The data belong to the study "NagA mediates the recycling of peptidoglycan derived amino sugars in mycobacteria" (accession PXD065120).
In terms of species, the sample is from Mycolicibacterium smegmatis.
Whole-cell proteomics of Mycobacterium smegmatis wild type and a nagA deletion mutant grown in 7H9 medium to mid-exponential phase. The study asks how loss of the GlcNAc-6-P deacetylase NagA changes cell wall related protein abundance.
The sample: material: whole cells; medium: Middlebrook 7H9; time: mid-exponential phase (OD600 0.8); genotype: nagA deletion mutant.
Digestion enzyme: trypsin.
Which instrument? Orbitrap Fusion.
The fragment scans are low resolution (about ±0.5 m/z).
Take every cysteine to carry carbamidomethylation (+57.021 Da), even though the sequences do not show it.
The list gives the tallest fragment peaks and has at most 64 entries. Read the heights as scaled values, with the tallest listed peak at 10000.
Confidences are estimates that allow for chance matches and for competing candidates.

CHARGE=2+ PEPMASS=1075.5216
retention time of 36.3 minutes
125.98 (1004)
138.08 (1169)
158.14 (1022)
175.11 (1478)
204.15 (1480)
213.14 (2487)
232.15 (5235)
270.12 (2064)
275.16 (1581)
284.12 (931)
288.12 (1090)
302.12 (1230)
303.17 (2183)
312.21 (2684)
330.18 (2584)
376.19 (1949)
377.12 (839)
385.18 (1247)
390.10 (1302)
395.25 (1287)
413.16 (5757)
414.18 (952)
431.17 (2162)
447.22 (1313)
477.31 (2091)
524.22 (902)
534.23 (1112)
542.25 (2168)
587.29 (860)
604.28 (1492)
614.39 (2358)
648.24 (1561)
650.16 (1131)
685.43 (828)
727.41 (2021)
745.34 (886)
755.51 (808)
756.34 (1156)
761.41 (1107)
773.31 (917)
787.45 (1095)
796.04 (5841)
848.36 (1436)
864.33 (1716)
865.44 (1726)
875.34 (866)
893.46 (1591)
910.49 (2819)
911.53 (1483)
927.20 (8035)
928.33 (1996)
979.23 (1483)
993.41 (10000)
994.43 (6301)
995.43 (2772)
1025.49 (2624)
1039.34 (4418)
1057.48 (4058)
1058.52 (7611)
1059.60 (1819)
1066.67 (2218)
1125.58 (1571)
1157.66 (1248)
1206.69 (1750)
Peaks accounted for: 204.15 = y2 | 275.16 = y3 | 376.19 = y4 | 477.31 = y5 | 614.39 = y6 | 727.41 = y7 | 1206.69 = y11 | 796.04 = y15^2 | 330.18 = b3 | 431.17 = b4 | 213.14 = b2-H2O | 312.21 = b3-H2O | 413.16 = b4-H2O | 542.25 = b5-H2O | 302.12 = a3 | 1066.67 = precursor-H2O^2 | 414.18 = b4-H2O M+1
Potential peptides: {"(ac)-TSVTEPSAEHQVDIHTTAGK": "99%"}
Elemental formula: C90H144N26O35
Calculated mass: 2149.0287 Da
Explained intensity: 29%
Bonds covered: 10 of 19
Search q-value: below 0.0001
Species: Mycolicibacterium smegmatis
Neutral mass: 2149.029 Da